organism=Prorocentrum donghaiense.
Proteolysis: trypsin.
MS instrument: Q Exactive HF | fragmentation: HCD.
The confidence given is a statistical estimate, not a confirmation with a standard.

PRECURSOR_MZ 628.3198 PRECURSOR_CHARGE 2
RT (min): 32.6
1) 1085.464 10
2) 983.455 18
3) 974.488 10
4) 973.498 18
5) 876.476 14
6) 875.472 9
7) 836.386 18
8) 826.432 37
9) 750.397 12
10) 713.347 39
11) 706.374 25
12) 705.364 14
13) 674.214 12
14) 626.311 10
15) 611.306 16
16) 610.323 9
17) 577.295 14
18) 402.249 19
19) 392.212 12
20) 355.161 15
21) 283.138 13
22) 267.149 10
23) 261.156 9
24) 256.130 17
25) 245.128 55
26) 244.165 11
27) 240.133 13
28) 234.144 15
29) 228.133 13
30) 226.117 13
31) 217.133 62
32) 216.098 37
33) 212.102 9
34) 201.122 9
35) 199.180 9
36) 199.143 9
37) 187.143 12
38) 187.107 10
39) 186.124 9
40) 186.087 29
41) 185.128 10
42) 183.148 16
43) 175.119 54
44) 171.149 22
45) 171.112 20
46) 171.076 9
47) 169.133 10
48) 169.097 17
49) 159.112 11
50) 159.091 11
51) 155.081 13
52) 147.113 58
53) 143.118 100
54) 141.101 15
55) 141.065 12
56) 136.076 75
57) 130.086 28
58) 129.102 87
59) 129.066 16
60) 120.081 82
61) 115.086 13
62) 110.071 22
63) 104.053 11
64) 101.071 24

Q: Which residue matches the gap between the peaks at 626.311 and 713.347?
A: The separation is 87.036, consistent with serine (S) at residue mass 87.032.

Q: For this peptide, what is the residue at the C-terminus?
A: Lysine, symbol K.

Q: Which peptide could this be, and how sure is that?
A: GGAPFISAYSASK, high

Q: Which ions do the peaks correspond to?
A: [(147.113, "y1"), (234.144, "y2"), (392.212, "y4"), (626.311, "y6"), (713.347, "y7"), (826.432, "y8"), (973.498, "y9"), (186.087, "b3"), (283.138, "b4"), (129.102, "y1-H2O"), (130.086, "y1-NH3"), (226.117, "int. GAP"), (120.081, "imm F"), (136.076, "imm Y")]

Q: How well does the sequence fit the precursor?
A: The m/z should be 628.3195 in theory, so the error is +0.5 ppm.